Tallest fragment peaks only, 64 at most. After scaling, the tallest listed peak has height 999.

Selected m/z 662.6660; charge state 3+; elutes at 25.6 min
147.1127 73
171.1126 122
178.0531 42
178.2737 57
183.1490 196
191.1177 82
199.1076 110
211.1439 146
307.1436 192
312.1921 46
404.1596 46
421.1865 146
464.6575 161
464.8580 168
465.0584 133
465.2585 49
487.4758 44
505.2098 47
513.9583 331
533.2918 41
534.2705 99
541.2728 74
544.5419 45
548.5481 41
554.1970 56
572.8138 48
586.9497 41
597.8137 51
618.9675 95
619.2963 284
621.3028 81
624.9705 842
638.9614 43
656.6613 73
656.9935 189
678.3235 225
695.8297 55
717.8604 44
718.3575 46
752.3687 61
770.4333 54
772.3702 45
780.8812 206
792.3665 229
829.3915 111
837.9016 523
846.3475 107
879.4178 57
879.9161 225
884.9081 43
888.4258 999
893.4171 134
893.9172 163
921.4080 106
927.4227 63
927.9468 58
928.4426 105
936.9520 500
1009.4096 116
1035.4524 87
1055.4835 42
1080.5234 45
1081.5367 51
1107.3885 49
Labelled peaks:
147.1127 → y_1 +K
307.1436 → y_2 +C(+57.02)
421.1865 → y_3 +N
534.2705 → y_4 +L
621.3028 → y_5 +S
678.3235 → y_6 +G
792.3665 → y_7 +N
921.4080 → y_8 +E
1035.4524 → y_9 +N
695.8297 → y_12(2+) +RQA
752.3687 → y_13(2+) +L
780.8812 → y_14(2+) +G
837.9016 → y_15(2+) +N
888.4258 → y_16(2+) +T
936.9520 → y_17(2+) +P
624.9705 → y_17(3+)
211.1439 → b_2 +LP
312.1921 → b_3 +T
533.2918 → b_10(2+)
597.8137 → b_11(2+) +E
404.1596 → y_3-17
772.3702 → y_14-17(2+)
829.3915 → y_15-17(2+)
879.4178 → y_16-18(2+)
879.9161 → y_16-17(2+)
927.9468 → y_17-18(2+)
928.4426 → y_17-17(2+)
717.8604 → b_14-18(2+)
183.1490 → a_2
656.6613 → precursor-18(3+)
656.9935 → precursor-17(3+)
171.1126 → GL internal
199.1076 → PT internal
718.3575 → b_14-18(2+) M+1
Peptide candidates:
* LPTNGLRQANENGSLNC(+57.02)K (confident)
Chemical formula: C80H136N28O29S; Calculated mass: 1984.9749 Da; Error: +0.7 ppm; Share of listed intensity explained: 69%; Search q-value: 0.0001; From protein: Centrosomal protein of 192 kDa (CEP192, Q8TEP8); Measured neutral mass: 1984.976 Da; Residues the ladder does not order: R7-A9

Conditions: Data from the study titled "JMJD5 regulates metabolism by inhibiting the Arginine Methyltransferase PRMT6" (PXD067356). Organisms in this study: Homo sapiens and Mus musculus. Experimental condition: genotype: JMJD5 wild type. Proteins were cut into peptides with trypsin. Setup: Orbitrap Fusion Lumos, HCD.